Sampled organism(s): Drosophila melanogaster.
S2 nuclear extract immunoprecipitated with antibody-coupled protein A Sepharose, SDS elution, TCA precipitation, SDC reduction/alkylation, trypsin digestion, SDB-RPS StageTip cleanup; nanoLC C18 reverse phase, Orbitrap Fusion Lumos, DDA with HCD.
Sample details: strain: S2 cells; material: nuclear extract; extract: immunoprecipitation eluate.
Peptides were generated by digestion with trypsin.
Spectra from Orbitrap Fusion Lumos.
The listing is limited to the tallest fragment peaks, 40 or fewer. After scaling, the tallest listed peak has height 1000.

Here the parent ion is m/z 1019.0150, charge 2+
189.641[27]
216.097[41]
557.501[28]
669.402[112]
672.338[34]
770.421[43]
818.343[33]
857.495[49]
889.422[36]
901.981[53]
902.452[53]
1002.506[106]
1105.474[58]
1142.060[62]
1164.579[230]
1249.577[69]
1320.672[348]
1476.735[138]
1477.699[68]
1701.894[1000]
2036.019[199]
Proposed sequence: FSTPGAGVGVFC(+57.02)STPGVAVAR
P(correct): 0.90
PTMs: carbamidomethylation on C12
Chemical formula: C90H141N25O27S
Calculated mass: 2036.0149 Da
Precursor mass error: +0.2 ppm
Matched intensity: 76%
Measured neutral mass: 2036.015 Da
Stretches of unproven order: F1-S2, P4-A6, G7-V8, G9-V10, F11-C12, S13-T14, P15-R21
Interpreted peaks: 669.40 is y7, 857.50 is y9, 901.98 is y19 2+, 1002.51 is b11-H2O, 1164.58 is y11, 1249.58 is b13-H2O, 1320.67 is y13, 1476.74 is y15, 1701.89 is y18